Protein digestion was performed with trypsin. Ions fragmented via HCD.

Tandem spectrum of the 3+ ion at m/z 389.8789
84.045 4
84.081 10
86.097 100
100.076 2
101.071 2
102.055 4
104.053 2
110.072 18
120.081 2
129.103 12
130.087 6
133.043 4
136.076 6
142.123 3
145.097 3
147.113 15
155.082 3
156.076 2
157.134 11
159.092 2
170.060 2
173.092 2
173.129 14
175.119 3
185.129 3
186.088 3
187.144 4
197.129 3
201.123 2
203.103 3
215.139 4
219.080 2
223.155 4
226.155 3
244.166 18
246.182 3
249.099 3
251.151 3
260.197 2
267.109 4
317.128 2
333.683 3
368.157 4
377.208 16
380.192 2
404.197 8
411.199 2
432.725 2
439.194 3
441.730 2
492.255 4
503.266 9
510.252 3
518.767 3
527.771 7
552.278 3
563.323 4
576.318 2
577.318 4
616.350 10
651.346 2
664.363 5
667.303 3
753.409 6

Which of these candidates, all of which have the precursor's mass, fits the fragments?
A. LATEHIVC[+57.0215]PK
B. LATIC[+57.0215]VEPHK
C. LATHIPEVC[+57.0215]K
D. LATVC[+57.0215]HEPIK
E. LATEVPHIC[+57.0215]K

LATEHIVC[+57.0215]PK, labeled A.

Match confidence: 0.99
Labelled peaks: 84.045 (Imm-E-H2O), 84.081 (Imm-K-NH3), 86.097 (Imm-L/I), 102.055 (Imm-E), 110.072 (Imm-H), 129.103 (y1-H2O), 130.087 (y1-NH3), 133.043 (Imm-C(cam)), 145.097 (int. AT-CO), 147.113 (y1), 155.082 (int. AT-H2O), 157.134 (a2), 173.092 (int. AT), 185.129 (b2), 223.155 (int. HI-CO), 226.155 (y2-H2O), 244.166 (y2), 249.099 (int. EH-H2O), 251.151 (int. HI), 267.109 (int. EH), 368.157 (int. TEH), 377.208 (y6^2), 380.192 (int. EHI), 404.197 (y3), 432.725 (y7-H2O^2), 439.194 (int. ATEH), 441.730 (y7^2), 492.255 (y8^2), 503.266 (y4), 510.252 (int. HIVC[+57.0215]), 518.767 (y9-H2O^2), 527.771 (y9^2), 552.278 (b5), 616.350 (y5), 753.409 (y6)